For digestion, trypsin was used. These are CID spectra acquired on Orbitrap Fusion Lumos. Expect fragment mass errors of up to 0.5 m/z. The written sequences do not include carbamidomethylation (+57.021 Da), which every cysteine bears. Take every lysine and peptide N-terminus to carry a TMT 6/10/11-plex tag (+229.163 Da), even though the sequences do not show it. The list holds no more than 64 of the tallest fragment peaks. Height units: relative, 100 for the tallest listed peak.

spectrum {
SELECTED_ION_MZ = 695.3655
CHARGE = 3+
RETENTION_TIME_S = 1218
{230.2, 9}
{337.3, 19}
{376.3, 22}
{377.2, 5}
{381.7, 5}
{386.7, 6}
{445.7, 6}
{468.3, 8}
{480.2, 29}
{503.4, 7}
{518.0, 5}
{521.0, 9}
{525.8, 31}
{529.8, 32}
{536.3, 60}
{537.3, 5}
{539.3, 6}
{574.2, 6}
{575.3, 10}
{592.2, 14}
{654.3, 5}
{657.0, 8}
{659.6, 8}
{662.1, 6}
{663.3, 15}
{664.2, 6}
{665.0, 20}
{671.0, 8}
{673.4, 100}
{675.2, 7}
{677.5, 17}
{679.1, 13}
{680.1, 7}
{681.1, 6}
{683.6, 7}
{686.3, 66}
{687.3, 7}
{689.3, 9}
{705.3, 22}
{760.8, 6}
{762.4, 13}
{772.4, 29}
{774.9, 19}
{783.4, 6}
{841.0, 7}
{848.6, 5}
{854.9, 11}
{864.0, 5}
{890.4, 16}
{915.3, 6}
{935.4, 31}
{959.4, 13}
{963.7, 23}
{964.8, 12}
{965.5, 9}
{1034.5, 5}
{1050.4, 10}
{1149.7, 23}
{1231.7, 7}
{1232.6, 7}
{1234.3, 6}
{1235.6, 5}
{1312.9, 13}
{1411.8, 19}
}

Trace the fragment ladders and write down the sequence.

The precursor ion (m/z 695.3655, charge 3+) has a neutral mass of 2083.075 Da.

Take water plus a proton (19.018) as the start and read the y series from the C-terminus:
y1 376.3: +357.3 = K(+229.16)
y2 536.3: +160.0 = C(+57.02)
y3 673.4: +137.1 = H
y4 772.4: +99.0 = V
y5 935.4: +163.0 = Y
y6 1034.5: +99.1 = V
Whole peptide (MH+) minus the last y ion: 1049.6 = an open gap

Start at 1.007 (a proton) and follow the b series from the N-terminus:
b2 521.0: +520.0 = maybe C(+57.02) + M, or Q + Y, after taking off the terminal +229.16; order not shown
b3 592.2: +71.2 = A
b4 705.3: +113.1 = L/I
b5 762.4: +57.1 = G
b6 890.4: +128.0 = Q
b7 1050.4: +160.0 = C(+57.02)
b8 1149.7: +99.3 = V
b9 1312.9: +163.2 = Y
b10 1411.8: +98.9 = V
Beyond the last b ion, up to the whole peptide (MH+, less water): 654.3 = an open gap

Combined: <520.0>ALGQCVYVHCK. These steps give only the mass of each gap. L stands for leucine or isoleucine, which have the same mass.

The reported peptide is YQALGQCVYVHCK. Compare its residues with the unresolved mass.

The gap of 520.0 is (tmt)-YQ, calculated 520.285.
The whole peptide comes to 2083.075 Da, against 2083.075 measured.

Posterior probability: 99%
Peak identities: 673.4 is y3 | 536.3 is y2 | 525.8 is b7 2+ | 935.4 is y5 | 772.4 is y4 | 1149.7 is b8 | 376.3 is y1 | 705.3 is b4 | 337.3 is y3 2+ | 774.9 is b11 2+ | 1411.8 is b10 | 677.5 is a4 | 890.4 is b6 | 592.2 is b3 | 1312.9 is b9 | 762.4 is b5 | 854.9 is b12 2+ | 575.3 is b8 2+ or b3-NH3 | 1050.4 is b7 | 521.0 is b2 | 689.3 is prec-H2O 3+ | 657.0 is b9 2+ | 468.3 is y5 2+ | 503.4 is b2-H2O | 386.7 is y4 2+ | 445.7 is b6 2+ | 574.2 is b3-H2O | 662.1 is y8 2+ | 518.0 is y6 2+ | 1034.5 is y6 | 537.3 is y2 isotope | 377.2 is y1 isotope